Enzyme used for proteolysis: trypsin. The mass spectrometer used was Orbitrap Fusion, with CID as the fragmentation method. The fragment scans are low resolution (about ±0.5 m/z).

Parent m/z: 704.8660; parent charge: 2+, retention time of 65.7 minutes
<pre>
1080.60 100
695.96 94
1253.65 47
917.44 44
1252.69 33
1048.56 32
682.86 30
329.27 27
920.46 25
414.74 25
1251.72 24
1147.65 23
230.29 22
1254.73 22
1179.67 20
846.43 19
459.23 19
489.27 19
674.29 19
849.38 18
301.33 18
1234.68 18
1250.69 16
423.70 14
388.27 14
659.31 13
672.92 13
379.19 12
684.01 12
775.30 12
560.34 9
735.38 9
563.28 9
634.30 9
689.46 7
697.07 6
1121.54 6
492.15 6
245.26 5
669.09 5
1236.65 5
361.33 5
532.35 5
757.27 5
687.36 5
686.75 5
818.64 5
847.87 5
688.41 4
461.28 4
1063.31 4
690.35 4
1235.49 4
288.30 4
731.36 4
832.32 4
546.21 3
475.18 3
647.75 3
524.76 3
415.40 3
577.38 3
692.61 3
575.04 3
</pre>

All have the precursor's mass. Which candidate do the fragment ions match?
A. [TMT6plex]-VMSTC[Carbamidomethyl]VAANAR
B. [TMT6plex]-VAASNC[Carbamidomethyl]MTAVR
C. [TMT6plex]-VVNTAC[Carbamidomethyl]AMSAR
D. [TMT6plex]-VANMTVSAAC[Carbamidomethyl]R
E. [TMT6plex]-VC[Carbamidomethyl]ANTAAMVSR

E ([TMT6plex]-VC[Carbamidomethyl]ANTAAMVSR). The b and y ions that match come to 5 for A, 5 for B, 3 for C, 3 for D and 18 for E.

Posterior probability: 0.99
Identified fragments: 301.33 (a1+), 329.27 (b1+), 361.33 (y3+), 461.28 (a2+), 475.18 (y4-NH3+), 489.27 (b2+), 492.15 (y4+), 532.35 (a3+), 546.21 (y5-NH3+), 560.34 (b3+), 563.28 (y5+), 634.30 (y6+), 674.29 (b4+), 695.96 (precursor-H2O++), 735.38 (y7+), 775.30 (b5+), 832.32 (y8-NH3+), 846.43 (b6+), 849.38 (y8+), 917.44 (b7+), 920.46 (y9+), 1048.56 (b8+), 1080.60 (y10+), 1147.65 (b9+), 1234.68 (b10+), 1235.49 (b10+ isotope)